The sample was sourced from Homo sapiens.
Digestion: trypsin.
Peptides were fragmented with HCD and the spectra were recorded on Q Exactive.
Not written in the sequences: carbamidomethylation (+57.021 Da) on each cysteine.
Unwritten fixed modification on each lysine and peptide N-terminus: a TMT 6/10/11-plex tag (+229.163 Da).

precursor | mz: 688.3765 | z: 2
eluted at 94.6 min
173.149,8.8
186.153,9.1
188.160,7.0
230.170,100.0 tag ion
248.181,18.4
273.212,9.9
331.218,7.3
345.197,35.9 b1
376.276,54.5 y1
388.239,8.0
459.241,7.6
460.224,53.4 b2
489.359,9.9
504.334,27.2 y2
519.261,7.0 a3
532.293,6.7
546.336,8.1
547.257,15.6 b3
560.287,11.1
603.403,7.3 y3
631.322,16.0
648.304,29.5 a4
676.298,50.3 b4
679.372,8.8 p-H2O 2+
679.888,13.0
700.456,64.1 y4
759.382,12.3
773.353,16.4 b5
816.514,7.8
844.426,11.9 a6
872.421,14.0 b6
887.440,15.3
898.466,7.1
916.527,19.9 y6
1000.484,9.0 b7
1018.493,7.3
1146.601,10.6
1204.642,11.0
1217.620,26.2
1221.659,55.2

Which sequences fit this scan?
DDSEPVQK - 99%

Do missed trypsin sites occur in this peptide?
There are none.

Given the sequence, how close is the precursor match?
The calculated m/z is 688.3771, so the error is -0.9 ppm.

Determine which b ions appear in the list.
b1, b2, b3, b4, b5, b6 and b7.